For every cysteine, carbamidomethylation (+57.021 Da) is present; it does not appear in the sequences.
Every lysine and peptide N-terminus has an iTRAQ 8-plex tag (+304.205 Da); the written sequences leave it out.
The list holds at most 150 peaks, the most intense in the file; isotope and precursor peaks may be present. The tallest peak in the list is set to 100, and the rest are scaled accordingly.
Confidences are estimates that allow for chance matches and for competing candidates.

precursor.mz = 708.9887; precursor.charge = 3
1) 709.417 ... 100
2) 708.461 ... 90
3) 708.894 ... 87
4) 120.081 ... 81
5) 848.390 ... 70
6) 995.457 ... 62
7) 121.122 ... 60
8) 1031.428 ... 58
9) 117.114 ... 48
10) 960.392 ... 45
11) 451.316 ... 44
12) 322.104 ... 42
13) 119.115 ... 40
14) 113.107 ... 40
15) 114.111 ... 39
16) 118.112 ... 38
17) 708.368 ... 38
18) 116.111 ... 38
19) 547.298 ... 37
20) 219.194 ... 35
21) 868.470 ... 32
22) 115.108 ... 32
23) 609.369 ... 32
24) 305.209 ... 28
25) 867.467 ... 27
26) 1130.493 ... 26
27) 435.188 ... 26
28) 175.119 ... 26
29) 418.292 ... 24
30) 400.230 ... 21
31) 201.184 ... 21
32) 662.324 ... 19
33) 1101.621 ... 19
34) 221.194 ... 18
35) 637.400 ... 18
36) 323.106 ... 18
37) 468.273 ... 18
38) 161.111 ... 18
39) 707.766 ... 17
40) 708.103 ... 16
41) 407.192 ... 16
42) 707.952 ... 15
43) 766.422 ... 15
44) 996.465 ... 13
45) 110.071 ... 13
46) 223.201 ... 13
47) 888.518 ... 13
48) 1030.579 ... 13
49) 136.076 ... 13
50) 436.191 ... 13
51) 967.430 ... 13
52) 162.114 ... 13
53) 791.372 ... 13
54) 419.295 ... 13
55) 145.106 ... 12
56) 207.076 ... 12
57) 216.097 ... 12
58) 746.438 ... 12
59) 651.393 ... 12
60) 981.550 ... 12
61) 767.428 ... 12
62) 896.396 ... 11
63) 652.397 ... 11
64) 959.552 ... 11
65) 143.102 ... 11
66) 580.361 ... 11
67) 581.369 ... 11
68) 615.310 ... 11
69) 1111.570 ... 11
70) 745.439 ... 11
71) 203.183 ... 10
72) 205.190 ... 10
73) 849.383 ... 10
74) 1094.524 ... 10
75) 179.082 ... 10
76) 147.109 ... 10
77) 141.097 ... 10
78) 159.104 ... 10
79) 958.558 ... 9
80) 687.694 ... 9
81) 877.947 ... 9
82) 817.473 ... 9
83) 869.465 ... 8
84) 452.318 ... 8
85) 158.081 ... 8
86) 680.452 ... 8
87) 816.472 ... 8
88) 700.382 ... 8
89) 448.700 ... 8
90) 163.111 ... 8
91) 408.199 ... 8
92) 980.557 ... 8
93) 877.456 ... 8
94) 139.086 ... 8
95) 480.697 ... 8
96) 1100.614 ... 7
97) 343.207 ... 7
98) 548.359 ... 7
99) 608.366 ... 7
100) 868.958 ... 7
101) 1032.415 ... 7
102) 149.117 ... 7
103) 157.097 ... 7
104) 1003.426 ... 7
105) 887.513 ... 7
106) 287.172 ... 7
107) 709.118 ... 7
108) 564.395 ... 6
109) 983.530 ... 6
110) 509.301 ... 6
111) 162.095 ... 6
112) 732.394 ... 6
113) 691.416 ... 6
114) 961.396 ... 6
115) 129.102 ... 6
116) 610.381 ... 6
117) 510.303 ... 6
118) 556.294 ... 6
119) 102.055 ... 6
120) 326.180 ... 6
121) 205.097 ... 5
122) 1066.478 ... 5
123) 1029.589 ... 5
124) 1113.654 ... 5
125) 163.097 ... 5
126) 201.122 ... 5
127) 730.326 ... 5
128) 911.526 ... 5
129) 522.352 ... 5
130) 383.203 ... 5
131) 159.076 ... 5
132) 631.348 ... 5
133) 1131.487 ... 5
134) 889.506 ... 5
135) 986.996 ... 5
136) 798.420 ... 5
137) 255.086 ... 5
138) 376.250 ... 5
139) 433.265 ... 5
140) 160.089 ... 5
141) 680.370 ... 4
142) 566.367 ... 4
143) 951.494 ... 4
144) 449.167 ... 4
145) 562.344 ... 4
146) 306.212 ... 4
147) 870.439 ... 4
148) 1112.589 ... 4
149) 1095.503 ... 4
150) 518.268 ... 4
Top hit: YM(+15.99)DDDAVFGEDFGPAR
Certainty: 99%
Calculated mass: 2123.9413 Da
Mass error: +1.4 ppm
Cleavages seen: 12 of 15
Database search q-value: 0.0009
Protein match: Mechanosensitive ion channel MscS domain-containing protein (PHATRDRAFT_44310, B7FTN4)
Taxon: Phaeodactylum tricornutum
Interpreted peaks: 175.119 [y1] | 343.207 [y3] | 400.230 [y4] | 547.298 [y5] | 662.324 [y6] | 791.372 [y7] | 848.390 [y8] | 995.457 [y9] | 1094.524 [y10] | 468.273 [b1] | 615.310 [b2] | 960.392 [b5] | 1031.428 [b6] | 1130.493 [b7] | 326.180 [y3-NH3] | 383.203 [y4-NH3] | 896.396 [b5-CH4SO] | 967.430 [b6-CH4SO] | 449.167 [internal FGED] | 102.055 [immonium E] | 136.076 [immonium Y] | 113.107 [reporter] | 114.111 [reporter] | 115.108 [reporter] | 116.111 [reporter] | 117.114 [reporter] | 118.112 [reporter] | 119.115 [reporter] | 121.122 [reporter] | 961.396 [b5 isotope] | 996.465 [y9 isotope] | 1131.487 [b7 isotope]

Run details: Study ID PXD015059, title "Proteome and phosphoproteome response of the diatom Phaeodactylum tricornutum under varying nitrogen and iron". The specimen is from Phaeodactylum tricornutum. Experimental condition: material: cells. The enzyme used for digestion was trypsin. MS/MS acquired on LTQ Orbitrap Velos.